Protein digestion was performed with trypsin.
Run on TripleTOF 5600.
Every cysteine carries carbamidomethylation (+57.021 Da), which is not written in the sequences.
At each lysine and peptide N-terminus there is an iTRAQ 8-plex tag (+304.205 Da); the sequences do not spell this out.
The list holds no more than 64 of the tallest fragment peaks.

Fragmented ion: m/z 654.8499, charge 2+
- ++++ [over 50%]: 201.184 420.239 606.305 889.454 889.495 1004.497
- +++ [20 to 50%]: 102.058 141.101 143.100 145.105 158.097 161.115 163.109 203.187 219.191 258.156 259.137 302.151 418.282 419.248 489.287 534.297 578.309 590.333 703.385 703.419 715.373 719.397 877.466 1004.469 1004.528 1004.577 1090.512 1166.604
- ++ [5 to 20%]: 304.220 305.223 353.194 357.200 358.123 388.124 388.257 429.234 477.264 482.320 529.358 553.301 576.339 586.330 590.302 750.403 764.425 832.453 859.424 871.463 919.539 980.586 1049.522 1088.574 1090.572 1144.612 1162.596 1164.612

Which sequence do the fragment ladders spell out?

The precursor ion at m/z 654.8499 carries charge 2+, so its neutral mass is 1307.685 Da.

With water plus a proton (19.018) as the starting point, the y ladder from the C-terminus reads:
y? 489.287: +470.269 = unidentified residues
y? 590.333: +101.046 = T
y? 703.419: +113.086 = L/I
y? 832.453: +129.034 = E
What is left from the last y ion to MH+: 476.24 = possibly D + G, after taking off the terminal +304.21

b series, N-terminal residue first, counted from a proton (1.007):
b1 420.239: +419.232 = D with the terminal +304.21
b2 477.264: +57.025 = G
b3 606.305: +129.041 = E
b4 719.397: +113.092 = L/I
b6 877.466: +158.069 = possibly A + S, or G + T
The whole peptide (MH+ - H2O) lies 413.22 above the last b ion, matching unidentified residues

Across the two ladders, b 877.466 to the complement of y 489.287: 57.05 = G

Reading, N- to C-terminus: DGELTG(413.22 Da) (unresolved stretches are given as masses). Mass does not tell L from I, so L stands for either.

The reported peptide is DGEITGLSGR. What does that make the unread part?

413.22 Da is LSGR, whose residues add up to 413.239.
The whole peptide comes to 1307.699 Da, against 1307.685 measured.

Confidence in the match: 99%
Assigned peaks: y5 at 489.287; y6 at 590.333; y7 at 703.419; y8 at 832.453; y9 at 889.495; b1 at 420.239; b2 at 477.264; b3 at 606.305; b4 at 719.397; b6 at 877.466; y1-NH3 at 158.097; y3-NH3 at 302.151; y9-H2O at 871.463; a3 at 578.309